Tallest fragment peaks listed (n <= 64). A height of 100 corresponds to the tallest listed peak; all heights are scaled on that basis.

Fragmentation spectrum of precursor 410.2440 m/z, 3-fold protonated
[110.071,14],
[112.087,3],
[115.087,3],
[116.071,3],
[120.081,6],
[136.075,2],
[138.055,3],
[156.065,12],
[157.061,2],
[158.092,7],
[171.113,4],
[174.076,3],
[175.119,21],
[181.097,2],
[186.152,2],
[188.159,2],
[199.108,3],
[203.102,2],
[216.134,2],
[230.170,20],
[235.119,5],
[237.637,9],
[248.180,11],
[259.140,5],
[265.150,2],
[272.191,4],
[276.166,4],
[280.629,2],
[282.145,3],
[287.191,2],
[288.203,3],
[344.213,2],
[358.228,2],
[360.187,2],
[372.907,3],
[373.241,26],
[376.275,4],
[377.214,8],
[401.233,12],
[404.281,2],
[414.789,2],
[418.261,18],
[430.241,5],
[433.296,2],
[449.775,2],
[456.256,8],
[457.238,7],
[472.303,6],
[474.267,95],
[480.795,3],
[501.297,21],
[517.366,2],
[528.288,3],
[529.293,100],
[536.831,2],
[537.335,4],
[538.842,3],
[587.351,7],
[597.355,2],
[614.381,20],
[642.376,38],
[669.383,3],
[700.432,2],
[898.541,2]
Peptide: [+229.1629]-GGGQIIPTTR, 99%
Modified residues: a TMT 6/10/11-plex tag on the N-terminus
Chemical formula: C50[13C]4H94N15[15N]O16
Calculated monoisotopic mass: 1227.7138 Da
Precursor error: -3.0 ppm
Share of listed intensity explained: 74%
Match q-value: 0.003
Neutral mass: 1227.710 Da
Explained peaks:
imm(R-NH3)	112.087
y1-NH3	158.092
internal-PT-CO	171.113
y1	175.119
internal-PT-H2O	181.097
internal-PT	199.108
internal-TT	203.102
tag ion	230.170
y4++	237.637
y2-NH3	259.140
y2	276.166
b1	287.191
b2	344.213
y3-NH3	360.187
a3	373.241
y3	377.214
b3	401.233
y4-H2O	456.256
y4-NH3	457.238
y4	474.267
a4	501.297
b4	529.293
y5	587.351
a5	614.381
b5	642.376
y6	700.432

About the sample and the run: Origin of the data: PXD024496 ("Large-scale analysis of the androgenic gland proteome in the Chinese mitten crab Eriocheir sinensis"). The sample originates from Eriocheir sinensis. Sample conditions: material: androgenic gland. The protease used was trypsin. For these measurements the instrument was Q Exactive HF and fragmentation was done by HCD.